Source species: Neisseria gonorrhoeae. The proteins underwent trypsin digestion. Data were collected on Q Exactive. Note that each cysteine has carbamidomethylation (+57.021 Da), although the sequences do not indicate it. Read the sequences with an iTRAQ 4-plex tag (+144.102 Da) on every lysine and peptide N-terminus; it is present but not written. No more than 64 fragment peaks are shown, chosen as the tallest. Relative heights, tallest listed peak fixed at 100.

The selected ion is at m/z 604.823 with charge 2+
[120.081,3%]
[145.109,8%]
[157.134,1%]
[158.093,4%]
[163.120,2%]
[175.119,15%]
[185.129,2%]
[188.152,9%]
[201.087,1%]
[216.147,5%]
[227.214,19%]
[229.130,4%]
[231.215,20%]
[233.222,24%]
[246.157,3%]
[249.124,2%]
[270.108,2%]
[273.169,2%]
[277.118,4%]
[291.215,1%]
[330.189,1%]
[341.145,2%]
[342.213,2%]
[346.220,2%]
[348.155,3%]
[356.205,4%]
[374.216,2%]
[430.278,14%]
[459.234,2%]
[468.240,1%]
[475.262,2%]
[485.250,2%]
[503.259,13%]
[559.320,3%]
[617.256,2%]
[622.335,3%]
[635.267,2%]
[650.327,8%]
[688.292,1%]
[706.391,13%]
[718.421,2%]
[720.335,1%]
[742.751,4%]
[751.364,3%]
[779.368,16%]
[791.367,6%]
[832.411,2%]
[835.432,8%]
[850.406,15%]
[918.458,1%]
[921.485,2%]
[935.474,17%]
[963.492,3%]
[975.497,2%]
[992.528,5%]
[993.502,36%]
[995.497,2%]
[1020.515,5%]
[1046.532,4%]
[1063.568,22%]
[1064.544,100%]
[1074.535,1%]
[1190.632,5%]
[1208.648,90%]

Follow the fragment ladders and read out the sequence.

For the precursor at m/z 604.823 in charge state 2+, the neutral mass is 1207.631 Da.

We read the y series from the C-terminus, starting from water plus a proton (19.018):
y1 175.119: +156.101 = R
y2 246.157: +71.038 = A
y4 430.278: +184.121 = a mass that would fit A + L/I
y5 559.320: +129.042 = E
y6 706.391: +147.071 = F
y7 835.432: +129.041 = E
y9 993.502: +158.070 = a mass that would fit A + S, or G + T
Gap from the last y ion to MH+: 215.14 = A with the terminal +144.10

b series, N-terminal residue first, counted from a proton (1.007):
b1 216.147: +215.140 = A with the terminal +144.10
b2 273.169: +57.022 = G
b3 374.216: +101.047 = T
b4 503.259: +129.043 = E
b5 650.327: +147.068 = F
b6 779.368: +129.041 = E
b7 850.406: +71.038 = A
b8 963.492: +113.086 = L/I
Difference between MH+ less water and the last b ion: 227.14 = a mass that would fit A + R, or L/I + N, or Q + V

The peptide AGTEFEALAR is the match, with a theoretical mass of 1207.632 Da. The ladders do not distinguish L from I.

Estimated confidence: 99%
Assigned peaks: 175.119 = y1; 246.157 = y2; 430.278 = y4; 559.320 = y5; 706.391 = y6; 835.432 = y7; 993.502 = y9; 216.147 = b1; 273.169 = b2; 374.216 = b3; 503.259 = b4; 650.327 = b5; 779.368 = b6; 850.406 = b7; 963.492 = b8; 158.093 = y1-NH3; 229.130 = y2-NH3; 342.213 = y3-NH3; 975.497 = y9-H2O; 356.205 = b3-H2O; 485.250 = b4-H2O; 188.152 = a1; 346.220 = a3; 475.262 = a4; 622.335 = a5; 1208.648 = p; 348.155 = int. FEA; 120.081 = F immonium; 145.109 = cleaved tag